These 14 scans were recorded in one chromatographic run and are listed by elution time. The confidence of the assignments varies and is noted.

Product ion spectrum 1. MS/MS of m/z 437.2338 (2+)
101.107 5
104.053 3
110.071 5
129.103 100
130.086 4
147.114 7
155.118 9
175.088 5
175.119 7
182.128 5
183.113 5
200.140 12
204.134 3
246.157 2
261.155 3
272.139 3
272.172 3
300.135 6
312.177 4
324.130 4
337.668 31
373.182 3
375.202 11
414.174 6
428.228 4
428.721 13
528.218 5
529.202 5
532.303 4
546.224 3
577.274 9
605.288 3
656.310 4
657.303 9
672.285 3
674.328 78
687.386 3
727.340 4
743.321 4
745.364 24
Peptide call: KAPW(+15.99)NNK (75%)
Peak labels: 101.107 -> a1; 129.103 -> y1-H2O; 130.086 -> y1-NH3; 147.114 -> y1; 182.128 -> b2-H2O; 183.113 -> b2-NH3; 200.140 -> b2; 261.155 -> y2; 272.139 -> PW(+15.99)-CO internal; 300.135 -> PW(+15.99) internal; 337.668 -> y5^2; 373.182 -> y6^2; 375.202 -> y3; 428.228 -> prec-H2O^2; 428.721 -> prec-NH3^2; 528.218 -> PW(+15.99)NN internal; 577.274 -> y4; 657.303 -> y5-NH3; 674.328 -> y5; 727.340 -> b6; 745.364 -> y6

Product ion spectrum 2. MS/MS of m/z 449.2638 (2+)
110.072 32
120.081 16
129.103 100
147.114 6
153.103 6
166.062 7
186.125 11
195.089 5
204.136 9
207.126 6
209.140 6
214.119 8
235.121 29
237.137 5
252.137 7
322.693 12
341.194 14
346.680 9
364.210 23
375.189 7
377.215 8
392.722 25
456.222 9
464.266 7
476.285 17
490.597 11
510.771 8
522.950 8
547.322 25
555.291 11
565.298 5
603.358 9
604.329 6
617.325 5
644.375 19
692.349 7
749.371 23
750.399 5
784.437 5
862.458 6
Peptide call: LGT(-18.01)PAVTTR (85%)
Chemical formula: C39H68N12O12 | Intensity explained: 27% | Backbone bonds with an ion: 6 of 8 | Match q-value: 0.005
Peak labels: 153.103 -> b2-H2O; 252.137 -> T(-18.01)PA internal; 322.693 -> y6^2; 364.210 -> y7^2; 377.215 -> y3; 392.722 -> y8^2; 476.285 -> y4; 547.322 -> y5; 644.375 -> y6; 784.437 -> y8

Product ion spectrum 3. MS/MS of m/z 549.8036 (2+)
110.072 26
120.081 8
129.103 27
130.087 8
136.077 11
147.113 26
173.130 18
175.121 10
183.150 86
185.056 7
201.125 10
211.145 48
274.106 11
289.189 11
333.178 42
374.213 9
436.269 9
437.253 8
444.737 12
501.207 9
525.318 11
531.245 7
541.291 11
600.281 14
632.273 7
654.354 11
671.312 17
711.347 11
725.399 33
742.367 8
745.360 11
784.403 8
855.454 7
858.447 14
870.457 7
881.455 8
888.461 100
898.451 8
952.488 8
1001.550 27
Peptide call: PLYAEHVAAK (99%)
Chemical formula: C51H79N13O14 | Intensity explained: 69% | Backbone bonds with an ion: 9 of 9 | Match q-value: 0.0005 | Specificity: one end was not made by the enzyme
Peak labels: 110.072 -> H immonium; 129.103 -> y1-H2O; 130.087 -> y1-NH3; 136.077 -> Y immonium; 147.113 -> y1; 183.150 -> a2; 201.125 -> y2-NH3; 211.145 -> b2; 289.189 -> y3; 374.213 -> b3; 444.737 -> y8^2; 525.318 -> y5; 541.291 -> prec-NH3^2; 654.354 -> y6; 711.347 -> b6; 725.399 -> y7; 870.457 -> y8-H2O; 881.455 -> b8; 888.461 -> y8; 952.488 -> b9; 1001.550 -> y9

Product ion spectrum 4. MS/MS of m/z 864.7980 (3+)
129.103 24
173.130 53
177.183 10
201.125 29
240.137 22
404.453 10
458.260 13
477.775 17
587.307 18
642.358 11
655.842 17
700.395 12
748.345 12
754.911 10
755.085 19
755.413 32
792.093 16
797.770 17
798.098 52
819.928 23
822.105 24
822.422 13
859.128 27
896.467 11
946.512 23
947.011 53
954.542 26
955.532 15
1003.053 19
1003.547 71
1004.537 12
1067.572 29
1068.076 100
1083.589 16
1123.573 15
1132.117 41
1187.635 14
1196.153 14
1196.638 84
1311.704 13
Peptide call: not identified

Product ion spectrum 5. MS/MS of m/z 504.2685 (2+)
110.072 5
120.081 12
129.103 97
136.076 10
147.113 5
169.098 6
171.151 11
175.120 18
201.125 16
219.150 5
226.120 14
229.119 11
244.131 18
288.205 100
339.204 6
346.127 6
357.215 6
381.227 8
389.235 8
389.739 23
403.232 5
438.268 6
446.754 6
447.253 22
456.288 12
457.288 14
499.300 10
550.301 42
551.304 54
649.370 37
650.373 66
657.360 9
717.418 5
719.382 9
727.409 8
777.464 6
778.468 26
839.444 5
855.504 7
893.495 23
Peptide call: PAAVEHLDR (45%)
Peak labels: 110.072 -> H immonium; 169.098 -> b2; 175.120 -> y1; 339.204 -> b4; 403.232 -> y3; 839.444 -> y7

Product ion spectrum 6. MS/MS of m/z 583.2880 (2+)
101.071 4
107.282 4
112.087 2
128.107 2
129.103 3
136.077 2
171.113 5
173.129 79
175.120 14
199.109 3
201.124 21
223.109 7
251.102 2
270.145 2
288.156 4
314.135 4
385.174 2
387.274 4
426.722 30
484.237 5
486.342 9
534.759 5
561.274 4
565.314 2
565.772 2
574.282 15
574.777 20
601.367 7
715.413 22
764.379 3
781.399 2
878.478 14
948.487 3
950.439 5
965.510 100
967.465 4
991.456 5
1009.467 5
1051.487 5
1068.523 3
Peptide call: PTDASEFSRR (99%)
Chemical formula: C48H76N16O18 | Intensity explained: 30% | Backbone bonds with an ion: 5 of 9 | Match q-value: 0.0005 | Specificity: one end was not made by the enzyme
Peak labels: 112.087 -> R-NH3 immonium; 171.113 -> a2; 175.120 -> y1; 199.109 -> b2; 314.135 -> b3; 385.174 -> b4; 426.722 -> y7^2; 484.237 -> y8^2; 534.759 -> y9^2; 574.282 -> prec-H2O^2; 574.777 -> prec-NH3^2; 764.379 -> y6-NH3; 781.399 -> y6; 950.439 -> y8-NH3; 967.465 -> y8; 991.456 -> b9; 1051.487 -> y9-NH3

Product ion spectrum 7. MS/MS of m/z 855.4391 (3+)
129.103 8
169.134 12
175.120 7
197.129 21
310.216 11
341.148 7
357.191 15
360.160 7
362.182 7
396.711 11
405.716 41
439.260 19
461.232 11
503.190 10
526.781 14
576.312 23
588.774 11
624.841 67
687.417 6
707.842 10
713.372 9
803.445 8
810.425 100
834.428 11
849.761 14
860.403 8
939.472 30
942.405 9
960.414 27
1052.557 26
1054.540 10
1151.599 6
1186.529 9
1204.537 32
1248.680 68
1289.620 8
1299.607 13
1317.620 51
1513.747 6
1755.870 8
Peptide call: no reliable match

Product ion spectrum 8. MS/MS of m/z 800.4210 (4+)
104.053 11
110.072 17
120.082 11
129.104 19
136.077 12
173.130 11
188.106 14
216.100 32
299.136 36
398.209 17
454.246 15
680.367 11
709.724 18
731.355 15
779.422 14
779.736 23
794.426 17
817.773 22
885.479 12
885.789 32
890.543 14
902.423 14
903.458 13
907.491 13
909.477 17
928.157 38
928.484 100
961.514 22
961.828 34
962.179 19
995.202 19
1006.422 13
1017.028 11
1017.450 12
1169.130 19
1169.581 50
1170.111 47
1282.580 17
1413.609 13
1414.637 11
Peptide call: NTTVGAGFLPAHLRPIAGSLHAN(+0.98)GNPWSGER (80%); else NTTVGAGFLPAHLRPIAGSLHANGNPWSGER as its M+1 isotope (5%)
Either deamidation, or the instrument picked a heavier isotope.
Peak labels (top candidate): 110.072 -> H immonium; 120.082 -> F immonium; 188.106 -> a2; 216.100 -> b2; 299.136 -> b3-H2O; 398.209 -> b4-H2O; 731.355 -> y6; 817.773 -> y23^3; 885.789 -> y25^3; 902.423 -> y8; 909.477 -> y26^3; 928.484 -> y27^3; 961.514 -> y28^3; 995.202 -> y29^3; 1017.028 -> y19^2; 1017.450 -> y9; 1169.130 -> b24-NH3^2

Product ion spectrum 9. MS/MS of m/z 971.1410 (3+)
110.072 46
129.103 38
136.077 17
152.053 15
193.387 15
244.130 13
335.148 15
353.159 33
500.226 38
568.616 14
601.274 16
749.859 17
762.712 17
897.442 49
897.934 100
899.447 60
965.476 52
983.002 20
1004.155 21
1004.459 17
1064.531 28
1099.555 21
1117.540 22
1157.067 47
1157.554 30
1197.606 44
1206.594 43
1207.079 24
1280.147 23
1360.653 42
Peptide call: unidentified

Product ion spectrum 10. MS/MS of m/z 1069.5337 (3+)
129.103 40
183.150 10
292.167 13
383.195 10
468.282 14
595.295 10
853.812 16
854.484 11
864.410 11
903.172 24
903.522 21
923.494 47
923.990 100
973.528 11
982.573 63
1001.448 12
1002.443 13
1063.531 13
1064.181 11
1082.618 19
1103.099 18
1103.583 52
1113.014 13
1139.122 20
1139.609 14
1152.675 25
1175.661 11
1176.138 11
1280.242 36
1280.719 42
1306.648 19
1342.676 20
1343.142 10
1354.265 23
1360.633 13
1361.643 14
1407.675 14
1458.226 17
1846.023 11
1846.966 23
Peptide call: no confident match

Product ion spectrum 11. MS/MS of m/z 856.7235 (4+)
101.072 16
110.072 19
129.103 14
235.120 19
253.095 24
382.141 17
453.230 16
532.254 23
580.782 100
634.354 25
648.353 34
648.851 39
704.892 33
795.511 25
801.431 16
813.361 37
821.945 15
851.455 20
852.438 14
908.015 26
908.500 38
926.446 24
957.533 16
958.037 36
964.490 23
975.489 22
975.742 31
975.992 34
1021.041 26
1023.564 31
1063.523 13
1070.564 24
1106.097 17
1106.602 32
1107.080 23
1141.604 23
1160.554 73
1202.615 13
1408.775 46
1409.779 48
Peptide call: LAGVKVVQPEDELMVITN(+0.98)DGLITRQEVAGISK (30%); else LAGVKVVQPEDELMVITNDGLITRQ(+0.98)EVAGISK (15%)
The peaks do not settle the modification site.
Peak labels (top candidate): 101.072 -> Q immonium; 129.103 -> y1-H2O; 795.511 -> b8; 801.431 -> y15^2; 908.500 -> y17^2; 958.037 -> y18^2; 1023.564 -> y19^2

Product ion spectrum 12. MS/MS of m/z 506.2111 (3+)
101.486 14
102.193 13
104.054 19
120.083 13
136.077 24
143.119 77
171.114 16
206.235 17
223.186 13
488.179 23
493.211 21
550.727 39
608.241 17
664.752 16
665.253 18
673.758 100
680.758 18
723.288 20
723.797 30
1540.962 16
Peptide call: AVMDDLYEYFGR, carrying a calcium ion in place of two protons (+37.947 Da) at an undetermined site (40%)
Peak labels: 104.054 -> M immonium; 120.083 -> F immonium; 136.077 -> Y immonium; 143.119 -> a2; 171.114 -> b2; 493.211 -> y7^2; 550.727 -> y8^2; 608.241 -> y9^2; 664.752 -> y10-H2O^2; 665.253 -> y10-NH3^2; 673.758 -> y10^2; 723.288 -> y11^2

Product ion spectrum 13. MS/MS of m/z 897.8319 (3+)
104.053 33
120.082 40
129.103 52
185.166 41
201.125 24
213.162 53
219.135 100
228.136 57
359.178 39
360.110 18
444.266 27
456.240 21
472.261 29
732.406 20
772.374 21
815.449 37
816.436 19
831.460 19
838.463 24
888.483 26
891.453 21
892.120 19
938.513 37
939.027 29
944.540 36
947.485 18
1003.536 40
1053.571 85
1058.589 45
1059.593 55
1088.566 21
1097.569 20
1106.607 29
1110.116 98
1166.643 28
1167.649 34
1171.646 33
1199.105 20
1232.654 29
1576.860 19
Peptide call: AGVMIITETVVEDLLYKGDNVVGVR as its M+1 isotope (90%)
Chemical formula: C119H200N30O38S | Intensity explained: 42% | Backbone bonds with an ion: 9 of 24 | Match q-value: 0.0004
Peak labels: 104.053 -> M immonium; 228.136 -> b3; 359.178 -> b4; 444.266 -> a5; 472.261 -> b5; 815.449 -> b8; 838.463 -> y15^2; 938.513 -> b17^2; 1053.571 -> y19^2; 1088.566 -> y10-H2O; 1106.607 -> y10; 1110.116 -> y20^2; 1166.643 -> y21^2; 1171.646 -> b22-H2O^2; 1576.860 -> y14

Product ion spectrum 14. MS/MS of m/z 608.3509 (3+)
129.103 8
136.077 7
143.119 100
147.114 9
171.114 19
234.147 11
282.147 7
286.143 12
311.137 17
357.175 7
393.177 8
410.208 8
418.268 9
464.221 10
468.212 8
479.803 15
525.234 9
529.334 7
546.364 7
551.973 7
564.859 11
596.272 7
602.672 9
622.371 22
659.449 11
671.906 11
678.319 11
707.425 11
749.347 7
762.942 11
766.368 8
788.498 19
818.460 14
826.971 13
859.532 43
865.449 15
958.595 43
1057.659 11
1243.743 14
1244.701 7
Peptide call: GIE(-18.01)QAVDAVVAELKAISK (90%)
Chemical formula: C81H139N21O26 | Intensity explained: 90% | Backbone bonds with an ion: 15 of 17 | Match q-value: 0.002
Peak labels: 129.103 -> y1-H2O; 143.119 -> a2; 147.114 -> y1; 171.114 -> b2; 234.147 -> y2; 282.147 -> b3; 286.143 -> AVD internal; 311.137 -> E(-18.01)QA internal; 393.177 -> b4-NH3; 410.208 -> b4; 418.268 -> y4; 464.221 -> b5-NH3; 479.803 -> y9^2; 529.334 -> y10^2; 546.364 -> y5; 564.859 -> y11^2; 602.672 -> prec-NH3^3; 622.371 -> y12^2; 659.449 -> y6; 671.906 -> y13^2; 678.319 -> b7-NH3; 707.425 -> y14^2; 749.347 -> b8-NH3; 762.942 -> y15-NH3^2; 788.498 -> y7; 818.460 -> y16-NH3^2; 826.971 -> y16^2; 859.532 -> y8; 865.449 -> b9; 958.595 -> y9; 1057.659 -> y10; 1243.743 -> y12

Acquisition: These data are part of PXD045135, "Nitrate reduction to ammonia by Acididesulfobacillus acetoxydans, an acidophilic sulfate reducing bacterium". Species sampled: Acididesulfobacillus acetoxydans. Experimental condition: strain: DSM 29876; material: cells; medium: anoxic basal medium with glycerol and yeast extract; time: mid-exponential phase; treatment: nitrate as electron acceptor (20 mM nitrate). Digestion was done with trypsin. Instrument used: Orbitrap Exploris 480. Fragmentation used: HCD.